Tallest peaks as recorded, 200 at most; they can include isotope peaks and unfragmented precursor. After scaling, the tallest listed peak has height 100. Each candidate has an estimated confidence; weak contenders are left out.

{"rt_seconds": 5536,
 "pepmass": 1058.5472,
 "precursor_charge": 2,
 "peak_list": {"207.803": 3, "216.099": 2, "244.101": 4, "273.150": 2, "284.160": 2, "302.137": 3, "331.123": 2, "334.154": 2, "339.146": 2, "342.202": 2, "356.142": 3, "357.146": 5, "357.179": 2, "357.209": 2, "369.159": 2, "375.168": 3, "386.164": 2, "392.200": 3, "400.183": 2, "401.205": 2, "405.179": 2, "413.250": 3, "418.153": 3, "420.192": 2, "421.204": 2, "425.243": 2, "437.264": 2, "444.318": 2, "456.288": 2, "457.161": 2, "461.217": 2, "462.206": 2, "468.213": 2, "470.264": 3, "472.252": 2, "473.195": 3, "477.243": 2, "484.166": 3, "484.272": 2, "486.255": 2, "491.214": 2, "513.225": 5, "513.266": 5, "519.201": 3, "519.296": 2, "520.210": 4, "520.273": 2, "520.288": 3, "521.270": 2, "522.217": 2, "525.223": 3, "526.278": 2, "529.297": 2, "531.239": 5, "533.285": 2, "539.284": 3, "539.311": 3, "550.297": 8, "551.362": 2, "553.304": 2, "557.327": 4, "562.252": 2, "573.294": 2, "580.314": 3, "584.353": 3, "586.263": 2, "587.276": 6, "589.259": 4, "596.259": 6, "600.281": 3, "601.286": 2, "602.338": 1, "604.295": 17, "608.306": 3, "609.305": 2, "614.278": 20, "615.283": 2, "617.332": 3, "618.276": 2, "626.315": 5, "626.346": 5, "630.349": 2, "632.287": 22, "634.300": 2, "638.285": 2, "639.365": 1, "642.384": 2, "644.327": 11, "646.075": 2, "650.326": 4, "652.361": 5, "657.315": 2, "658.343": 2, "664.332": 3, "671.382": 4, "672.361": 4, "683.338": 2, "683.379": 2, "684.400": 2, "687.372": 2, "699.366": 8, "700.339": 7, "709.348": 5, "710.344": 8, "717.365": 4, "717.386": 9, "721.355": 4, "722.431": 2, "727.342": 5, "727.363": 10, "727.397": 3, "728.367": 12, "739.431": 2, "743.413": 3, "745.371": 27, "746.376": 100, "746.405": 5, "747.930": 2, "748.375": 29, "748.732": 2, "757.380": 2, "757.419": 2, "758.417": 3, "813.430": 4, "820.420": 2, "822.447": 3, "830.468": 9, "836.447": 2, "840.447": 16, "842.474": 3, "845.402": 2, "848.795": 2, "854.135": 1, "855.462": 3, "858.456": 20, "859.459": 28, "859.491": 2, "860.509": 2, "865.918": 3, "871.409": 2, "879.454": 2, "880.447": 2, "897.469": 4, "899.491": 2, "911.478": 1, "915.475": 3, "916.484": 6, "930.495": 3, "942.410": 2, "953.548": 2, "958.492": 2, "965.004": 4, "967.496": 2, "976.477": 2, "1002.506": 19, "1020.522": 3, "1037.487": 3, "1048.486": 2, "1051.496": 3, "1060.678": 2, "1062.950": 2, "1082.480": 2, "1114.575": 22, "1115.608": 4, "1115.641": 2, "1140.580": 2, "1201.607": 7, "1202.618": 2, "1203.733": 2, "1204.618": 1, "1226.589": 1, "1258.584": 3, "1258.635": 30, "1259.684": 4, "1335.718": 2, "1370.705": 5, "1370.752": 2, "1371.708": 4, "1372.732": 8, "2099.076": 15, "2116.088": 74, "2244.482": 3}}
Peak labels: 520.273: y(4), 746.376: y(6) +PE, 859.459: y(7) +I, 930.495: y(8) +A, 1114.575: y(10) +PS, 1201.607: y(11) +S, 1258.635: y(12) +G, 519.201: b(6), 632.287: b(7) +L, 745.371: b(8) +L, 858.456: b(9) +I, 915.475: b(10) +G, 1002.506: b(11) +S, 1370.705: b(15), 728.367: y(6)-H2O, 386.164: b(5)-H2O, 614.278: b(7)-H2O, 727.363: b(8)-H2O, 840.447: b(9)-H2O, 897.469: b(10)-H2O, 604.295: a(7), 2116.088: precursor, 216.099: internal-SGA, 331.123: internal-SGAD, 342.202: internal-DLL, 356.142: internal-PEE, 357.179: internal-GADL, 615.283: b(7)-H2O iso1, 1202.618: y(11) iso1, 1371.708: b(15) iso1
Candidates, best first:
1. TSSGADLLIGSPSAIPEEMLK: 0.99
PTMs: none
Formula: C91H154N22O33S
Calculated monoisotopic mass: 2115.0769 Da
Precursor mass error: +1.4 ppm
Intensity explained: 49%
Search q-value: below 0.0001
Protein: Aspartate--tRNA ligase, mitochondrial (msd1, O94242)
Position in protein: 577-597
Measured neutral mass: 2115.080 Da
Residues the ladder does not order: T1-D6, P12-S13, P16-E17, E18-K21

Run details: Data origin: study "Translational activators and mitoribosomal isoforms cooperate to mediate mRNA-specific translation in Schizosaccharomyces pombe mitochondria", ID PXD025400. The biological material was derived from Schizosaccharomyces pombe 927. Anti-cMyc immunoprecipitation from mitochondria (Mg2+), short SDS-PAGE migration, Coomassie staining, in-gel trypsin digestion; nanoElute C18 Aurora column 100 min gradient, timsTOF Pro PASEF DDA, m/z 100-1700. The sample: material: mitochondria; extract: anti-cMyc immunoprecipitate. Proteolysis: trypsin. Spectra from timsTOF Pro.